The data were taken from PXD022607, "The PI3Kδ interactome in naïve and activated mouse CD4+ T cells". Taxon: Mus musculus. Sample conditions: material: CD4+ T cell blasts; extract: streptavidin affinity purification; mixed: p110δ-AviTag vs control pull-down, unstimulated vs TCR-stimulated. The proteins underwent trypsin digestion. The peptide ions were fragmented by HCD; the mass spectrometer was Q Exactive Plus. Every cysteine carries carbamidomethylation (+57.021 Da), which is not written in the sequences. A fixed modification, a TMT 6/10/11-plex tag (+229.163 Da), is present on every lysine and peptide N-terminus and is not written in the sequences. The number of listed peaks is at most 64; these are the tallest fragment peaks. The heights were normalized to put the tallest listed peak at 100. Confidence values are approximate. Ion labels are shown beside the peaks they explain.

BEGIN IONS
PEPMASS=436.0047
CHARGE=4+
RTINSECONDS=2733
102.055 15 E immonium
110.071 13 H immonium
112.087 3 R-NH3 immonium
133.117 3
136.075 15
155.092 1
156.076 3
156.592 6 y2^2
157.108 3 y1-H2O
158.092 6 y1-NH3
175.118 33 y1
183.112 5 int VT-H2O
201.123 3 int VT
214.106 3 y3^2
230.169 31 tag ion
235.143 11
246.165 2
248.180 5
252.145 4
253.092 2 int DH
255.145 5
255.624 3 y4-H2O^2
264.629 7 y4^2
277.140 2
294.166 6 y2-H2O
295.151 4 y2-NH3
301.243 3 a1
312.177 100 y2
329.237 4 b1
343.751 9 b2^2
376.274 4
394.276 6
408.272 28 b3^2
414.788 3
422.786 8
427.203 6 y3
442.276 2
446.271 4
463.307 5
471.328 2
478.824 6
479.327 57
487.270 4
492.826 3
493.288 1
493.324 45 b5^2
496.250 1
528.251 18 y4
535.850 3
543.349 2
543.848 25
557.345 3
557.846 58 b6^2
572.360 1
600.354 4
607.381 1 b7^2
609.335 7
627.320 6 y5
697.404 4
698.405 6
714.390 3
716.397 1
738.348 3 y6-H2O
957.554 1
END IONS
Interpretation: VKEGLEVTDHR, 99%
PTMs: only the fixed ones
Explained intensity: 66%
Bonds covered: 9 of 10
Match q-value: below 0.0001
Taxon: Mus musculus
Precursor neutral mass: 1739.990 Da
Order taken from the database: G4-L5